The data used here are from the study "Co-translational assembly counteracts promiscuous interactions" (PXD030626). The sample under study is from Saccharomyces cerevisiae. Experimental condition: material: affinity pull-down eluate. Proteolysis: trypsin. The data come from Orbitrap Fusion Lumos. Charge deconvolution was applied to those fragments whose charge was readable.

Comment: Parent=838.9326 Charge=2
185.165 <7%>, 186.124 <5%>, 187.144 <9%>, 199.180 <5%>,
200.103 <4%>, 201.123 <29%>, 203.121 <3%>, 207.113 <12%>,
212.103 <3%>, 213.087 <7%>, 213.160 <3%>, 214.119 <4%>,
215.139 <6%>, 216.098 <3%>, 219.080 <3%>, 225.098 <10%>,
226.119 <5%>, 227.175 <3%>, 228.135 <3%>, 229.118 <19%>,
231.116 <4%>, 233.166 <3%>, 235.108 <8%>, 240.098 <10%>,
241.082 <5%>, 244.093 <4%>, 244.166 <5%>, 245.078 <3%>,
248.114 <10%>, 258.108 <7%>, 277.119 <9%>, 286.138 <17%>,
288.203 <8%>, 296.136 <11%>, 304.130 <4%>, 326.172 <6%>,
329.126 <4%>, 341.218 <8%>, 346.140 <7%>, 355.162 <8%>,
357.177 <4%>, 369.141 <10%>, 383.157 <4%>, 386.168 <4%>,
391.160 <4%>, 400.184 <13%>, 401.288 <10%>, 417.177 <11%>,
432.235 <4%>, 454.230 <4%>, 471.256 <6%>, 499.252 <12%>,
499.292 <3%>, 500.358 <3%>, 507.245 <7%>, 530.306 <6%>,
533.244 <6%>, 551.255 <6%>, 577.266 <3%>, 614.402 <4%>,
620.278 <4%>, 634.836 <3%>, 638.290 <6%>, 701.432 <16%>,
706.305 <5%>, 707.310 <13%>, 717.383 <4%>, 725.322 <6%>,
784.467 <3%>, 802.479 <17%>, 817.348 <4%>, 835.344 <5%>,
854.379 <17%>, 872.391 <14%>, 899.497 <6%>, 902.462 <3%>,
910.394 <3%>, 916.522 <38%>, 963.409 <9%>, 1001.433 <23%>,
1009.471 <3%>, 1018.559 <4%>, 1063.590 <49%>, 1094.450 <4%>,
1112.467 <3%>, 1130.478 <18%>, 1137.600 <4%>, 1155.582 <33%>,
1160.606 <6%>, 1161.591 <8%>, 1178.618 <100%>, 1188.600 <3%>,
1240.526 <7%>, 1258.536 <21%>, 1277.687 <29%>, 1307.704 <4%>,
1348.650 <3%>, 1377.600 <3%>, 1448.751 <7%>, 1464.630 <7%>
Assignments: {"288.203": "y2", "401.288": "y3", "500.358": "y4", "614.402": "y5", "701.432": "y6", "802.479": "y7", "916.522": "y8", "1063.590": "y9", "1178.618": "y10", "1277.687": "y11", "1448.751": "y13", "229.118": "b2", "286.138": "b3", "400.184": "b4", "499.252": "b5", "784.467": "y7-H2O", "899.497": "y8-NH3", "1160.606": "y10-H2O", "1161.591": "y10-NH3", "383.157": "b4-NH3", "201.123": "a2", "471.256": "a5", "185.165": "int VL-CO", "186.124": "int NV-CO", "199.180": "int LI-CO", "213.160": "int VL", "214.119": "int NV", "216.098": "int NT", "227.175": "int LI", "386.168": "int GNVD", "417.177": "int NTSN"}
First choice: DLGNVDFNTSNVLIR - confident, 99%
Modified residues: none | Mass error: -1.4 ppm | Matched intensity: 49% | Bonds covered: 12 of 14 | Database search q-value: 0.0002 | Protein match: SAGA complex/NuA4 acetyltransferase complex subunit TRA1 (TRA1, P38811) | Protein positions: 750-764 | Taxon: Saccharomyces cerevisiae | Neutral mass: 1675.851 Da | Residues the ladder does not order: D1-L2, I14-R15